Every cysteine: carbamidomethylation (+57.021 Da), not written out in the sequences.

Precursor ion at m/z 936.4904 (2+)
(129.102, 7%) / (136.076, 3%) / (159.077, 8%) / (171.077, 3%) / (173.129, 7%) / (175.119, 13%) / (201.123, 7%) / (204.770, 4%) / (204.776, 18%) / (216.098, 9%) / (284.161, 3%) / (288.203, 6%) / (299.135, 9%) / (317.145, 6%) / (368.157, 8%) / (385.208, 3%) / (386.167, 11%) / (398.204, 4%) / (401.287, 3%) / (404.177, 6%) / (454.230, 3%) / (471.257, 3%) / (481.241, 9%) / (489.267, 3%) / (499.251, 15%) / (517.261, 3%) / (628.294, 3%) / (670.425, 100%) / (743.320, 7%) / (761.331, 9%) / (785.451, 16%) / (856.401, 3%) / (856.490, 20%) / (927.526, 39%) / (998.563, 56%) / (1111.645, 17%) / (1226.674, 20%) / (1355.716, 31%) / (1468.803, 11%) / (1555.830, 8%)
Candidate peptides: {"TGGTSIEDIAAADPTAIIR": "99%"}
Chemical formula: C79H134N22O30 | Calculated monoisotopic mass: 1870.9636 Da | Precursor mass error: +1.4 ppm | Intensity explained: 87% | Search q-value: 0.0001 | Precursor neutral mass: 1870.966 Da | Order taken from the database: T1-G2, P14-A16
Interpreted peaks:
(129.102, 7%) n/a / (136.076, 3%) n/a / (159.077, 8%) b2 / (171.077, 3%) n/a / (173.129, 7%) int. SI-CO / (175.119, 13%) y1 / (201.123, 7%) int. SI / (204.770, 4%) n/a / (204.776, 18%) n/a / (216.098, 9%) b3 / (284.161, 3%) n/a / (288.203, 6%) y2 / (299.135, 9%) b4-H2O / (317.145, 6%) b4 / (368.157, 8%) n/a / (385.208, 3%) n/a / (386.167, 11%) b5-H2O / (398.204, 4%) n/a / (401.287, 3%) y3 / (404.177, 6%) b5 / (454.230, 3%) n/a / (471.257, 3%) n/a / (481.241, 9%) n/a / (489.267, 3%) a6 / (499.251, 15%) b6-H2O / (517.261, 3%) b6 / (628.294, 3%) b7-H2O / (670.425, 100%) y6 / (743.320, 7%) b8-H2O / (761.331, 9%) b8 / (785.451, 16%) y7 / (856.401, 3%) b9-H2O / (856.490, 20%) y8 / (927.526, 39%) y9 / (998.563, 56%) y10 / (1111.645, 17%) y11 / (1226.674, 20%) y12 / (1355.716, 31%) y13 / (1468.803, 11%) y14 / (1555.830, 8%) y15

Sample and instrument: Protease: trypsin. Instrument for these spectra: Q Exactive.